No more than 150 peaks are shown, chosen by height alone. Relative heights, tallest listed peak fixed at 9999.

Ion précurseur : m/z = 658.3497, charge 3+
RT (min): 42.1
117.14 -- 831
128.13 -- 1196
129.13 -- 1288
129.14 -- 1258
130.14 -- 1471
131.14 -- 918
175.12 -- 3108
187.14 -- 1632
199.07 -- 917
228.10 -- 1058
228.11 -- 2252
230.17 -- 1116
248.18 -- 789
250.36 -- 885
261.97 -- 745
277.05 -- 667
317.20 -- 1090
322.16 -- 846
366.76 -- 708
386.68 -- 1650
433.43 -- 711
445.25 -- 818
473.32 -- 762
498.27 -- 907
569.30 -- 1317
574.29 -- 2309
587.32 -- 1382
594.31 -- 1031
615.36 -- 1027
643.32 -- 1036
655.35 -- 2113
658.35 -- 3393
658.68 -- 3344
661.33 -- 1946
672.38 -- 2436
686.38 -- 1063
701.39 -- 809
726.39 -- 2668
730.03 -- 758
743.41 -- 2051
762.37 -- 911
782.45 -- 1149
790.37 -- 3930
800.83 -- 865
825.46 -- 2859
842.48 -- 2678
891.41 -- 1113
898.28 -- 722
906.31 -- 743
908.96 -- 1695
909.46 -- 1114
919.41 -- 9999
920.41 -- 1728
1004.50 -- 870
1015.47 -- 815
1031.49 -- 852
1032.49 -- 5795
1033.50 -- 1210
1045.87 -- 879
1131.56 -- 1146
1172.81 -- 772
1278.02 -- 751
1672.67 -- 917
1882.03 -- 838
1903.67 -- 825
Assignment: [TMT6plex]-SQESEELVVAGGGGLRR
ID confidence: very strong
Next best: none
Modified residues: a TMT 6/10/11-plex tag on the N-terminus | Chemical formula: C79[13C]4H142N25[15N]O29 | Calculated mass: 1972.0541 Da | Error: -13.6 ppm | Source protein: Protein piccolo (Pclo, Q9QYX7) | Measured neutral mass: 1972.027 Da
Assigned peaks:
175.12,y1
615.36,y6
672.38,y7
743.41,y8
842.48,y9
317.20,b1
445.25,b2
574.29,b3
661.33,b4
790.37,b5
919.41,b6
1032.49,b7
1131.56,b8
655.35,y7-17
726.39,y8-17
825.46,y9-17
643.32,b4-18
1015.47,b7-17
762.37,a5
891.41,a6
1004.50,a7
658.35,parent^3+
230.17,intact tag
128.13,reporter ion
129.13,reporter ion
129.14,reporter ion
130.14,reporter ion
131.14,reporter ion
658.68,parent^3+ isotope
920.41,b6 isotope
1033.50,b7 isotope

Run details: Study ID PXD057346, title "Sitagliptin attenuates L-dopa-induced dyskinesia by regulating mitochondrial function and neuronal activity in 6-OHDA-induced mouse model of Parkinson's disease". The material is from Mus musculus. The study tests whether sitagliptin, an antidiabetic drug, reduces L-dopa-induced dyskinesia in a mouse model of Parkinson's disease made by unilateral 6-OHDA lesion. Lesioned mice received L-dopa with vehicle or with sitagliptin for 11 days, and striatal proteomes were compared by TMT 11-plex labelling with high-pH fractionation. Conditions of this sample: run type: fraction series; material: striatum; mixed conditions: vehicle + L-dopa and sitagliptin + L-dopa; fraction: fraction 03. Digested with trypsin. The measurements used Orbitrap Exploris 240 as the mass spectrometer and HCD for fragmentation.